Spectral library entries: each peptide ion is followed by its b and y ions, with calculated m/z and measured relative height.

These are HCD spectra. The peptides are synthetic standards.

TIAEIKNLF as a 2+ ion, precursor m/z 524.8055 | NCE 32
166.086 41 y1
215.139 98 b2
279.170 6 y2
286.176 22 b3
393.213 4 y3
415.219 12 b4
442.266 17 b8++
521.308 50 y4
528.303 7 b5
634.392 44 y5
763.435 21 y6
770.441 19 b7
834.472 100 y7
883.525 9 b8

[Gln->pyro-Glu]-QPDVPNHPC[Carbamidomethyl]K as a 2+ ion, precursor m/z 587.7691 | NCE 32
147.113 4 y1
209.092 22 b2
307.143 5 y2
324.119 38 b3
376.679 16 y6++
404.196 38 y3
423.187 6 b4
426.213 8 y7++
483.727 1 y8++
541.255 7 y4
655.298 6 y5
752.351 100 y6
771.342 5 b7
851.419 2 y7
966.446 3 y8
1028.425 1 b9

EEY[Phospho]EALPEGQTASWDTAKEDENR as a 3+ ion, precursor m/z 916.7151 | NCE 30
259.092 2 b2
289.162 2 y2
418.204 4 y3
502.122 5 b3
533.231 3 y4
631.165 4 b4
662.274 5 y5
675.800 5 y11++
702.202 7 b5
711.318 3 y12++
761.842 5 y13++
790.369 3 y6
854.382 9 y15++
861.406 3 y7
918.903 6 y16++
962.454 9 y8
967.430 100 y17++
1023.972 10 y18++
1059.490 2 y19++
1077.481 7 y9
1263.560 5 y10
1350.592 7 y11
1421.629 4 y12
1522.677 3 y13

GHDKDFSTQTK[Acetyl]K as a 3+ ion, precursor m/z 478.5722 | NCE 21
147.113 11 y1
195.088 47 b2
273.666 7 y4++
277.122 6 b5++
310.115 4 b3
317.218 8 y2
324.190 29 y5++
350.656 30 b6++
367.706 8 y6++
394.172 28 b7++
418.266 49 y3
438.210 4 b4
441.240 6 y7++
444.696 27 b8++
508.725 16 b9++
546.325 53 y4
553.237 8 b5
559.249 4 b10++
562.801 8 y9++
620.314 100 y10++
644.302 9 b11++
647.372 43 y5
700.305 9 b6
734.404 20 y6
787.337 11 b7
881.473 2 y7
888.385 4 b8
996.500 2 y8

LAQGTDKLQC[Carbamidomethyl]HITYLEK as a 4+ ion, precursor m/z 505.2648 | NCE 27
147.113 9 y1
185.128 23 b2
276.155 3 y2
313.187 3 b3
389.239 1 y3
452.250 3 y7++
478.264 3 b9++
516.601 1 y12+++
532.266 3 y8++
550.284 5 y13+++
552.303 1 y4
569.291 48 y14+++
596.295 1 y9++
611.977 53 y15+++
624.649 6 b16+++
626.809 4 b11++
635.656 100 y16+++
652.837 5 y10++
653.350 14 y5
716.884 4 y11++
766.435 5 y6
774.398 4 y12++
815.406 3 b14++
824.922 3 y13++
853.433 23 y14++

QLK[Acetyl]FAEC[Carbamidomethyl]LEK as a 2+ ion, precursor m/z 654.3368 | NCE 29
147.113 33 y1
242.150 29 b2
276.155 26 y2
389.239 5 y3
412.255 23 b3
533.766 17 y8++
549.270 27 y4
559.324 4 b4
678.313 29 y5
749.350 70 y6
896.418 100 y7
1066.524 47 y8

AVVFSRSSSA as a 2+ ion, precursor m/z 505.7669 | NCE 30
171.113 56 b2
177.087 7 y2
270.181 15 b3
371.180 2 y7++
420.714 7 y8++
507.252 4 y5
594.284 45 y6
660.383 1 b6
741.353 100 y7
747.415 1 b7
834.447 4 b8
840.421 93 y8
921.479 1 b9
939.489 2 y9

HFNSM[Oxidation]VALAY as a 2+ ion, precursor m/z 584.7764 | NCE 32
182.081 77 y1
253.118 49 y2
285.135 8 b2
317.126 32 b5++
366.202 2 y3
366.660 53 b6++
399.178 5 b3
402.179 46 b7++
458.721 2 b8++
486.210 8 b4
633.245 68 b5
732.313 77 b6
803.350 100 b7
916.435 34 b8
987.472 9 b9

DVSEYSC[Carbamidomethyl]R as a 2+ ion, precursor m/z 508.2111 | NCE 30
175.119 3 y1
215.103 23 b2
293.126 1 y4++
302.135 3 b3
335.150 2 y2
401.163 1 y6++
422.182 14 y3
585.245 41 y4
714.288 16 y5
801.320 100 y6

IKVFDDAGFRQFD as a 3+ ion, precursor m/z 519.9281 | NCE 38
134.045 63 y1
242.186 47 b2
281.113 17 y2
302.179 3 b5++
341.255 31 b3
356.674 2 y5++
359.692 10 b6++
409.172 2 y3
488.323 6 b4
565.273 43 y4
575.306 5 b10++
603.350 13 b5
639.336 5 b11++
712.341 34 y5
718.377 24 b6
722.846 2 y12++
769.363 100 y6
840.400 15 y7
846.436 2 b8
955.427 6 y8
1070.454 4 y9
1217.522 4 y10

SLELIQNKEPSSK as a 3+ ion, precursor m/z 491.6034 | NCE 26
147.113 2 y1
201.123 20 b2
234.145 2 y2
330.166 5 b3
418.230 13 y4
459.238 5 y8++
515.780 16 y9++
547.272 3 y5
572.322 25 y10++
636.843 100 y11++
675.367 2 y6
693.385 5 y12++
789.410 5 y7
917.469 5 y8
1030.553 2 y9